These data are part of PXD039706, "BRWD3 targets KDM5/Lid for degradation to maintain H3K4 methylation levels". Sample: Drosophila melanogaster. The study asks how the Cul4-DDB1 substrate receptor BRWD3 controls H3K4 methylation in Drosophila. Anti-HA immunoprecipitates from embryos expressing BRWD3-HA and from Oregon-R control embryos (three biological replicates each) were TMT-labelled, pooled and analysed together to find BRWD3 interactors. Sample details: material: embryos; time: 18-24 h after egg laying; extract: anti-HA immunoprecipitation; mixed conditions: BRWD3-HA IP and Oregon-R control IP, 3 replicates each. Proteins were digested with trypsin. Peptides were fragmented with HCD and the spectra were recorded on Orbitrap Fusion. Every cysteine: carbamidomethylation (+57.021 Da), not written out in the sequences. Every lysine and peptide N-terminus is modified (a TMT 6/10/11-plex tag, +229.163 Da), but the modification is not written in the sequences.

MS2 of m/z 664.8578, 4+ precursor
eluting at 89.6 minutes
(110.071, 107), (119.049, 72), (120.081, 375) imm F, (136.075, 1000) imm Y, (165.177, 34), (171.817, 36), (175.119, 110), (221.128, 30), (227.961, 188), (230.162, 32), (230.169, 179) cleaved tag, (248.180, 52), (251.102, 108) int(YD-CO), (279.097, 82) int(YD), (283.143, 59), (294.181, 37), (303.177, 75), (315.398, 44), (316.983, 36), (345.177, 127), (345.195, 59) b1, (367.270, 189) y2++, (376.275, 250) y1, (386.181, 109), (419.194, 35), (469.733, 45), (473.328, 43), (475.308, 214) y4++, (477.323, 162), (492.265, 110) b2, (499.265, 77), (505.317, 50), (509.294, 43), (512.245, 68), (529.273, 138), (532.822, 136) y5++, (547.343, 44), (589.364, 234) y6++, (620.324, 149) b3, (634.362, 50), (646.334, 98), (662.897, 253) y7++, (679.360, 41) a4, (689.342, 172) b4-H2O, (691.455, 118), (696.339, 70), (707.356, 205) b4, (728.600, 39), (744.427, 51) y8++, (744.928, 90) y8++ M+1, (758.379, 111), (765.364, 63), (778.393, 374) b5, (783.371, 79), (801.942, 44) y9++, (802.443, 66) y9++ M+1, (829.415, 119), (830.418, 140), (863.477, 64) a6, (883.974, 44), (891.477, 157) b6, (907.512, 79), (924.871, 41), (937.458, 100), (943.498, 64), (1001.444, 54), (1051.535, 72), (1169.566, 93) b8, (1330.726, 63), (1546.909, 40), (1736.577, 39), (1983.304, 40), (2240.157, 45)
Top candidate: DFQSALYDYFIDTDKK
Assignment confidence: very strong, 99%
Alternative assignments: none in contention
Modified residues: only the fixed ones
Calculated monoisotopic mass: 2655.4041 Da
Mass error: -0.7 ppm
Backbone bonds with an ion: 14 of 15
Observed mass: 2655.402 Da
Residues whose order the peaks leave open: T13-D14